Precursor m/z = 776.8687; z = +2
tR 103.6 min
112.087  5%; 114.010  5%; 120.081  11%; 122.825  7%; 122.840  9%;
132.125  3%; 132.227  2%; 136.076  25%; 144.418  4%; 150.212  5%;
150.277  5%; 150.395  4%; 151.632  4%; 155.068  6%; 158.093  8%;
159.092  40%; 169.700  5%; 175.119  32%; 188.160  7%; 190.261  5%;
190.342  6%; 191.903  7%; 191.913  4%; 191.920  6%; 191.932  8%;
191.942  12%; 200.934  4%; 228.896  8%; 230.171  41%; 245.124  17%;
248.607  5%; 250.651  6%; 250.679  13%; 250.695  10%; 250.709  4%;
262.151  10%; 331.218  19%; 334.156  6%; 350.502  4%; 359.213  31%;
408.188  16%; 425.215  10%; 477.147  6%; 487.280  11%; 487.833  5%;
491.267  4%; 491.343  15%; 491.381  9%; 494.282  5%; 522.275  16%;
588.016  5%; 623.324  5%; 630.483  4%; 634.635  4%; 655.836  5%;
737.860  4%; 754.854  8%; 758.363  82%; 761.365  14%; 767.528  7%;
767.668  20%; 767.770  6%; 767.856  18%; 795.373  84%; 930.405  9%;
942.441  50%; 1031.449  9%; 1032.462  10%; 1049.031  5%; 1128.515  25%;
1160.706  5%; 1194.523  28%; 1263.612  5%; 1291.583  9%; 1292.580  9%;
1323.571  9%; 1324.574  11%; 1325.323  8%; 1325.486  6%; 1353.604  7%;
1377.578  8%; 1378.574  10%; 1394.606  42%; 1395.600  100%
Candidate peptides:
#1 (+229.16)-EYTGDFWYSR (99%)
Modifications: a TMT 6/10/11-plex tag on the N-terminus
Precursor mass error: +2.0 ppm
Share of listed intensity explained: 54%
Cleavages seen: 8 of 9
Protein match: Beta-glucuronidase (uidA, A0A7Y7QF62)
Position in protein: 65-74
Neutral mass: 1551.723 Da
Fragment annotation: 175.119 -> y1, 262.151 -> y2, 425.215 -> y3, 758.363 -> y5, 930.405 -> y7, 1031.449 -> y8, 1194.523 -> y9, 359.213 -> b1, 522.275 -> b2, 623.324 -> b3, 795.373 -> b5, 942.441 -> b6, 1128.515 -> b7, 1291.583 -> b8, 158.093 -> y1-NH3, 245.124 -> y2-NH3, 408.188 -> y3-NH3, 331.218 -> a1, 494.282 -> a2, 767.856 -> precursor-H2O^2, 334.156 -> internal FW, 112.087 -> immonium R-NH3, 120.081 -> immonium F, 136.076 -> immonium Y, 159.092 -> immonium W, 230.171 -> intact tag, 1292.580 -> b8 13C

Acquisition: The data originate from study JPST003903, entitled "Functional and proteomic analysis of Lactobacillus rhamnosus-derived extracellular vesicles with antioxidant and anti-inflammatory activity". The sample was taken from Lacticaseibacillus rhamnosus. Sample conditions: strain: BS-Pro-8 (KCTC 15876BP); material: bacterial vesicles (extracellular vesicles and cell-derived vesicles, pooled); method: TMT 6-plex, nano-LC C18, Orbitrap Exploris 480; tmt channels: extracellular vesicles and cell-derived vesicles. Enzyme used for proteolysis: trypsin. The fragmentation method was HCD.